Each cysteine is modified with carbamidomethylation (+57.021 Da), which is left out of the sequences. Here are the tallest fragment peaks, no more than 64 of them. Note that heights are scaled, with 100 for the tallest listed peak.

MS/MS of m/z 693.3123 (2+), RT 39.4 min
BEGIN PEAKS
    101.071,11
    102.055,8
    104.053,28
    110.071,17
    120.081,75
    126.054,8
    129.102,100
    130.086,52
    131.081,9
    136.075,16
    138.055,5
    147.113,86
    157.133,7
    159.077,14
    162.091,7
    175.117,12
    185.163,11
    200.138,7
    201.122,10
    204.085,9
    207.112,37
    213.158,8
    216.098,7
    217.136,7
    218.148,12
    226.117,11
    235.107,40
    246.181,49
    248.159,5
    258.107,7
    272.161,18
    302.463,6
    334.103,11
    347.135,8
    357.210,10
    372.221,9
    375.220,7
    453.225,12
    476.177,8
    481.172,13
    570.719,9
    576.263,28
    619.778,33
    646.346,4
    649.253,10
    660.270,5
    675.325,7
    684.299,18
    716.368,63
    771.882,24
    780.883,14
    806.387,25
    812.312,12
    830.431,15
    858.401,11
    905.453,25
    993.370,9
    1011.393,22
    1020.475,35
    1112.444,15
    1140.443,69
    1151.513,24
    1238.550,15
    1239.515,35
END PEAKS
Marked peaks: Imm-E at 102.055 | Imm-M at 104.053 | Imm-F at 120.081 | y1-H2O+ at 129.102 | y1-NH3+ at 130.086 | y1+ at 147.113 | a2+ at 207.112 | b2+ at 235.107 | y2+ at 246.181 | internal-SMD at 334.103 | y3-H2O+ at 357.210 | y3+ at 375.220 | y7++ at 453.225 | b4+ at 481.172 | b9++ at 570.719 | y9++ at 576.263 | y10++ at 619.778 | y5+ at 646.346 | precursor-H2O++ at 684.299 | y6+ at 806.387 | y7+ at 905.453 | b8+ at 1011.393 | y8+ at 1020.475 | a9+ at 1112.444 | b9+ at 1140.443 | y9+ at 1151.513 | y10+ at 1238.550 | b10+ at 1239.515
Interpretation: FSMDVCRDEVK (99%)
Chemical formula: C57H92N16O20S2; Theoretical neutral mass: 1384.6115 Da; Precursor error: -1.1 ppm; Explained intensity: 68%; Bonds covered: 9 of 10; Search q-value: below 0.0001; From protein: glutamate dehydrogenase [NAD(P)(+)] (100123602, A0A7M7GH58); Species: Nasonia vitripennis; Neutral mass: 1384.610 Da; Order not shown by the fragments: R7-D8

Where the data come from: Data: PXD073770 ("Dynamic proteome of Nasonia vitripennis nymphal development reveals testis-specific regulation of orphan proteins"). The sample analysed here came from Nasonia vitripennis. Proteomic profiling of heads, legs and testes of Nasonia vitripennis males across four successive pupal stages (white, red-eyed white, bicolor, black nymph), with a focus on testis differentiation. Each tissue and stage was sampled as three independent pools of 64 wasps. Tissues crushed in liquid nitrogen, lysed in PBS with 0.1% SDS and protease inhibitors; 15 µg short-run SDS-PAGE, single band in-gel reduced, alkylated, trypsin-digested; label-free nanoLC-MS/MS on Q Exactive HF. Cleavage enzyme: trypsin. The instrument used was Q Exactive HF.